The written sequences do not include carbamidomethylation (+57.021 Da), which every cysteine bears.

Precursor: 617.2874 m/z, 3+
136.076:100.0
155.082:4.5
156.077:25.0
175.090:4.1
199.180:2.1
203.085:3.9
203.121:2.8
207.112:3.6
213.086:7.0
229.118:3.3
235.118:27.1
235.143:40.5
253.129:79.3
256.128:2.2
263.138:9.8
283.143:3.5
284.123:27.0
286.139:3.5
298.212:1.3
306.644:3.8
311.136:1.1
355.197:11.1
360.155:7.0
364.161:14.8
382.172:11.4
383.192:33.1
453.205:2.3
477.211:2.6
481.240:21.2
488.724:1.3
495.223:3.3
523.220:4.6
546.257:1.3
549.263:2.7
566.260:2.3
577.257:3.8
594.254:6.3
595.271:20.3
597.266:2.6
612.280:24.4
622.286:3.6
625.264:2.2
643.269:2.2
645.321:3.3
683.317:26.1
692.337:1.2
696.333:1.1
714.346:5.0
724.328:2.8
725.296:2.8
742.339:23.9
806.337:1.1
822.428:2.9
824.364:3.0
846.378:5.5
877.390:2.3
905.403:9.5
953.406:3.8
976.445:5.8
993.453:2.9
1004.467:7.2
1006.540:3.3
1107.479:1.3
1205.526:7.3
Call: YVPGEVPDFYAMVEPH
Match confidence: 0.99
Elemental formula: C87H120N18O25S
Theoretical neutral mass: 1848.8393 Da
Mass error: +0.6 ppm
Backbone bonds with an ion: 11 of 15
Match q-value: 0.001
Neutral mass: 1848.840 Da
Termini: one end was not made by the enzyme
Fragment annotation:
156.077,y1 +H
253.129,y2 +P
382.172,y3 +E
481.240,y4 +V
612.280,y5 +M
306.644,y5(2+)
683.317,y6 +A
846.378,y7 +Y
993.453,y8 +F
1205.526,y10 +PD
263.138,b2 +YV
546.257,b5 +PGE
645.321,b6 +V
1004.467,b9 +PDF
235.118,y2-H2O
364.161,y3-H2O
235.143,a2
155.082,int(PG)
175.090,int(AM-CO)
203.085,int(AM)
213.086,int(PD)
229.118,int(EV)
283.143,int(FY-CO)
284.123,int(PGE)
286.139,int(GEV)
311.136,int(FY)
360.155,int(PDF)
383.192,int(VPGE)
523.220,int(PDFY)
594.254,int(PDFYA)
595.271,int(PGEVPD)
725.296,int(PDFYAM)
136.076,imm. Y

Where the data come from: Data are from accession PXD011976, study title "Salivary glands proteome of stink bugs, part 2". The sample is from Nezara viridula. Sample conditions: material: salivary glands; sex and stage: mature female; extract: soluble protein extract, trypsin digest. Digestion: trypsin. Tandem mass spectra were obtained on Q Exactive Plus.